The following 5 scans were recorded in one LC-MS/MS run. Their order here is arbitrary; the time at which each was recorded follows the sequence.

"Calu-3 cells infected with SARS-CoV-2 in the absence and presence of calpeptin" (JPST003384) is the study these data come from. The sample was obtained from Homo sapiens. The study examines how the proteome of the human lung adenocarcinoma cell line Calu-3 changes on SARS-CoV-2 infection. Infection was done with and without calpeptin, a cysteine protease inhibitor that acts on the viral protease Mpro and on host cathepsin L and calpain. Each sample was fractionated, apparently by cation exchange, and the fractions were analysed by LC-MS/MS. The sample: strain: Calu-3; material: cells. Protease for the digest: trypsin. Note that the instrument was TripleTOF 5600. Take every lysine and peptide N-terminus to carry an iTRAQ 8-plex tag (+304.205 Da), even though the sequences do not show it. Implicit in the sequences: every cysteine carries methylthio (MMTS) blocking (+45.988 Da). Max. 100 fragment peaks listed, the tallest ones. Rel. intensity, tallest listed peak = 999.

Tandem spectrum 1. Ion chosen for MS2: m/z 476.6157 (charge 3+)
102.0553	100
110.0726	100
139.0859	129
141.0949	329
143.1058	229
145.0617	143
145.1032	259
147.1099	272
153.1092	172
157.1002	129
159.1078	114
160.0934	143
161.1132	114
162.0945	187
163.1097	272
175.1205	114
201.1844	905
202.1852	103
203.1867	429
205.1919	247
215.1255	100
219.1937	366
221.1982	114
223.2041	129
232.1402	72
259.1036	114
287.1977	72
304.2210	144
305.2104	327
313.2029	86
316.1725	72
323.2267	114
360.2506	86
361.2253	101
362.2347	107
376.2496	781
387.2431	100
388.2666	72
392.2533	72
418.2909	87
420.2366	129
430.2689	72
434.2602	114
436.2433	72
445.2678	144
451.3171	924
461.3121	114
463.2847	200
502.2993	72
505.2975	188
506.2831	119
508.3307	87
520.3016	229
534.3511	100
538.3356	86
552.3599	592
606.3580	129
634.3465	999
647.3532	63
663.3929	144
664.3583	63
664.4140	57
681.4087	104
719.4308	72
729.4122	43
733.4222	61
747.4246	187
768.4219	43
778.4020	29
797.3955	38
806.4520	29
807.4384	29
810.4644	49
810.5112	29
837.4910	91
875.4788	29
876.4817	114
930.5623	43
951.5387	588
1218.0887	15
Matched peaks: {"y1 +K": 451.32, "y2 +T": 552.36, "y3 +E": 681.41, "b1 +A": 376.25, "b2 +S": 463.28, "b3 +G": 520.30, "b4 +N": 634.35, "b5 +L": 747.42, "b6 +E": 876.48, "y2-H2O": 534.35, "y3-H2O": 663.39, "b2-H2O": 445.27, "b3-H2O": 502.30, "b5-H2O": 729.41, "a5": 719.43, "internal SGN": 259.10, "imm. E": 102.06, "cleaved tag": 305.21}
Top hit: ASGNLETK
Posterior probability: 99%
Elution time: 26.1 minutes

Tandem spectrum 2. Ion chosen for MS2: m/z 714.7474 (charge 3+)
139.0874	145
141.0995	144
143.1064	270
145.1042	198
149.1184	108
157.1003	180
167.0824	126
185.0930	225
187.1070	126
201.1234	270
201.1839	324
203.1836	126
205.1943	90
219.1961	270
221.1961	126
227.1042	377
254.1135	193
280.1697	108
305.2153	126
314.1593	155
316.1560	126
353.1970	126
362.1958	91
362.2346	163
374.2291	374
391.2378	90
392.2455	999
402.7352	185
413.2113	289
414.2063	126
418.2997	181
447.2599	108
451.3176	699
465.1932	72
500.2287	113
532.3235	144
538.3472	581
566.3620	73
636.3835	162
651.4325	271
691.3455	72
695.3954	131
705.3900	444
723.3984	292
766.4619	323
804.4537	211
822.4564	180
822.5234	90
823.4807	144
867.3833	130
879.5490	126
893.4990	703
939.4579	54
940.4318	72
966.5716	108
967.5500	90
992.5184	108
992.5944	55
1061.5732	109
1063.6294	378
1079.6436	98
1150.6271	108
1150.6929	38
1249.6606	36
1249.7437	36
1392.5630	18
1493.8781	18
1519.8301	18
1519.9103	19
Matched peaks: {"y1 +K": 451.32, "y2 +S": 538.35, "y3 +L": 651.43, "y4 +D": 766.46, "y5 +L": 879.55, "y6 +S": 966.57, "y7 +P": 1063.63, "y7^2+": 532.32, "y9 +VS": 1249.74, "b1 +S": 392.25, "b4 +PFS": 723.40, "b5 +V": 822.46, "b6 +A": 893.50, "b4-H2O": 705.39, "b5-H2O": 804.45, "b8-H2O": 1061.57, "internal SP-H2O": 167.08, "internal SP": 185.09, "internal SV": 187.11, "internal SL": 201.12}
Top hit: SPFSVAVSPSLDLSK
Posterior probability: 99%
Elution time: 49.0 minutes

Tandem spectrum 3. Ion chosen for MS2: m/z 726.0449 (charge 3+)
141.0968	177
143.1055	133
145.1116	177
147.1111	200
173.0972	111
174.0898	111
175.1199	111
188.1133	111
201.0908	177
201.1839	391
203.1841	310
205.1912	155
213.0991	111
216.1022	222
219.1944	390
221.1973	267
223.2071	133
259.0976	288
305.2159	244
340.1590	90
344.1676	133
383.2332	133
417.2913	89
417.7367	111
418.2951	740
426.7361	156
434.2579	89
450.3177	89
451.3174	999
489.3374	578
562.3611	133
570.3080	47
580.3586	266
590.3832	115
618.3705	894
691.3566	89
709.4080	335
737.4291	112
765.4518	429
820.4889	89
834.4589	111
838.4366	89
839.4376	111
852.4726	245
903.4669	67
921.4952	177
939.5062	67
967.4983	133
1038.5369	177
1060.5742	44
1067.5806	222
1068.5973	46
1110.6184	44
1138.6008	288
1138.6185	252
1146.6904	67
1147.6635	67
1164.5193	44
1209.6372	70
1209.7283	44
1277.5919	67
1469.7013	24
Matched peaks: {"y1 +K": 451.32, "y2 +E": 580.36, "y3 +E": 709.41, "y4 +E": 838.44, "y5 +E": 967.50, "y6 +A": 1038.54, "b1 +L": 418.30, "b2 +A": 489.34, "b3 +E": 618.37, "b4 +F": 765.45, "b5 +S": 852.47, "b6 +S": 939.51, "b7 +Q": 1067.58, "b8 +A": 1138.60, "b9 +A": 1209.64, "y2-H2O": 562.36, "b5-H2O": 834.46, "b6-H2O": 921.50, "a3": 590.38}
Top hit: LAEFSSQAAEEEEK
Posterior probability: 99%
Elution time: 42.4 minutes

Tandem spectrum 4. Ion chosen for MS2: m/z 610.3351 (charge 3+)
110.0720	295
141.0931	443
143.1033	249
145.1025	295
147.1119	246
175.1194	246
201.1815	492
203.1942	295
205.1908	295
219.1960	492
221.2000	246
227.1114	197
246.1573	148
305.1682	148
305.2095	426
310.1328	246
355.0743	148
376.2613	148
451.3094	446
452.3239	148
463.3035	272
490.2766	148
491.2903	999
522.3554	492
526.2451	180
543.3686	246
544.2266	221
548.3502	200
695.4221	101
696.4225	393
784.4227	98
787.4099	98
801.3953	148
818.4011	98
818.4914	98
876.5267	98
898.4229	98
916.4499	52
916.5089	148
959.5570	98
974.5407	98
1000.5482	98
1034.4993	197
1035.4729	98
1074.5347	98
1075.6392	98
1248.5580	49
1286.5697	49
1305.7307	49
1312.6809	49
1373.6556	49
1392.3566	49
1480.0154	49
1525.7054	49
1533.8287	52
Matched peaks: {"y1 +K": 451.31, "y2 +A": 522.36, "y4 +SS": 696.42, "b1 +W": 491.29, "b6": 1034.50, "a1": 463.30, "internal PTETD": 544.23, "cleaved tag": 305.21}
Top hit: WPTETDVSSAK
Posterior probability: 98%
Elution time: 36.8 minutes

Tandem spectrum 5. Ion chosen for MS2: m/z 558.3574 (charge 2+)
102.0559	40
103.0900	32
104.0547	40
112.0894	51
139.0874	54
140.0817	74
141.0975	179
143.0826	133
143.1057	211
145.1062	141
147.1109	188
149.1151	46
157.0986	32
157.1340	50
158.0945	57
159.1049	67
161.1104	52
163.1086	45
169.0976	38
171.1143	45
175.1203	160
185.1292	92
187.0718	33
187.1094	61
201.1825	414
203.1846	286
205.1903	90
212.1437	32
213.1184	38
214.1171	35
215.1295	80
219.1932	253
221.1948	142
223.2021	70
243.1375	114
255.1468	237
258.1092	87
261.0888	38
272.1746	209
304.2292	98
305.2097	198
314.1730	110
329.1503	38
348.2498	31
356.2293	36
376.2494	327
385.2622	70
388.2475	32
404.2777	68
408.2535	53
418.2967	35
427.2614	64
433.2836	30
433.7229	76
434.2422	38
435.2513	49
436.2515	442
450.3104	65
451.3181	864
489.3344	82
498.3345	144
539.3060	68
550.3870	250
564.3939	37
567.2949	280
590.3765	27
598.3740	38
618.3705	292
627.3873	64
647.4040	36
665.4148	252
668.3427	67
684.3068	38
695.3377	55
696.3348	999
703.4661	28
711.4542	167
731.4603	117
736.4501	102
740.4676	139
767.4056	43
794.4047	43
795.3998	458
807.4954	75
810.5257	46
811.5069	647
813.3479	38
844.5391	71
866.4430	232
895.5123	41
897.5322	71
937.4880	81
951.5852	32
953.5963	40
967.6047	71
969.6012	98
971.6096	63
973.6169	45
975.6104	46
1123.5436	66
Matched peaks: {"y1 +R": 175.12, "y2 +P": 272.17, "y3 +I": 385.26, "y4 +I": 498.33, "y5 +E": 627.39, "y6 +L": 740.47, "b1 +A": 376.25, "b2 +L": 489.33, "b3 +E": 618.37, "b4 +I": 731.46, "b5 +I": 844.54, "y1-NH3": 158.09, "y2-NH3": 255.15, "a1": 348.25, "a3": 590.38, "a4": 703.47, "imm. E": 102.06}
Top hit: ALEIIPR
Posterior probability: 98%
Elution time: 41.9 minutes